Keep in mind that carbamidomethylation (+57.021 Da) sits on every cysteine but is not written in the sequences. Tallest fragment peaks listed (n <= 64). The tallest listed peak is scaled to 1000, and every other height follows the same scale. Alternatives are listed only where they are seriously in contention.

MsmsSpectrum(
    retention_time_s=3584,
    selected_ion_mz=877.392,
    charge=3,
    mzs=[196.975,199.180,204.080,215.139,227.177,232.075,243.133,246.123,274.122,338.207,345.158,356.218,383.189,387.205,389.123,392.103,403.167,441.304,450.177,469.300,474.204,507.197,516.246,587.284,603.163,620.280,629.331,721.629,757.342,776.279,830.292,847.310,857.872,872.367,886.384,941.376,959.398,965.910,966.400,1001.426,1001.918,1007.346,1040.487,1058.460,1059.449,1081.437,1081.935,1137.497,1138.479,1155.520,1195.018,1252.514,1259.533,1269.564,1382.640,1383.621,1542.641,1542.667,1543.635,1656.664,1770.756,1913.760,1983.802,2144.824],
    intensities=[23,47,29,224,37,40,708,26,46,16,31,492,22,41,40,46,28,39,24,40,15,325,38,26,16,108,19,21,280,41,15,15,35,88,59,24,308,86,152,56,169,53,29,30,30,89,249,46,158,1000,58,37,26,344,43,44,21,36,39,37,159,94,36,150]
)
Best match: IELLCACGGNCLNPVSDHIGRCD (99%)
Mods: only the fixed ones
Monoisotopic mass: 2629.1505 Da
Share of listed intensity explained: 81%
Species: Sordaria macrospora
Peptide ends: one end was not made by the enzyme
Annotation:
* 199.18 = int. LL-CO
* 204.08 = int. CA-CO
* 215.14 = a(2)
* 227.18 = int. LL
* 232.08 = int. CA
* 243.13 = b(2)
* 274.12 = int. LC
* 338.21 = b(3)-H2O
* 345.16 = int. LCA
* 356.22 = b(3)
* 387.21 = int. LLC
* 389.12 = int. CGGN
* 392.10 = int. CAC
* 441.30 = a(4)
* 450.18 = y(3)
* 469.30 = b(4)
* 507.20 = y(4)
* 516.25 = int. ELLC
* 620.28 = y(5)
* 629.33 = b(5)
* 757.34 = y(6)
* 872.37 = y(7)
* 941.38 = y(8)-H2O
* 959.40 = y(8)
* 965.91 = y(17)²⁺
* 1001.43 = y(18)²⁺
* 1058.46 = y(9)
* 1081.44 = y(19)²⁺
* 1137.50 = y(10)-H2O
* 1138.48 = y(10)-NH3
* 1155.52 = y(10)
* 1269.56 = y(11)
* 1382.64 = y(12)
* 1542.67 = y(13)
* 1770.76 = y(16)
* 1913.76 = y(17)-NH3
* 1983.80 = y(18)-H2O
* 2144.82 = y(19)-NH3

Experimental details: Sample from Sordaria macrospora. The sample: strain: R19027 (wild type); genotype: wild type; genome: PRJNA391581; material: mycelium; time: 7 days; medium: BMM liquid medium; method: trypsin digestion, pH 8. Proteins were subjected to digestion with trypsin.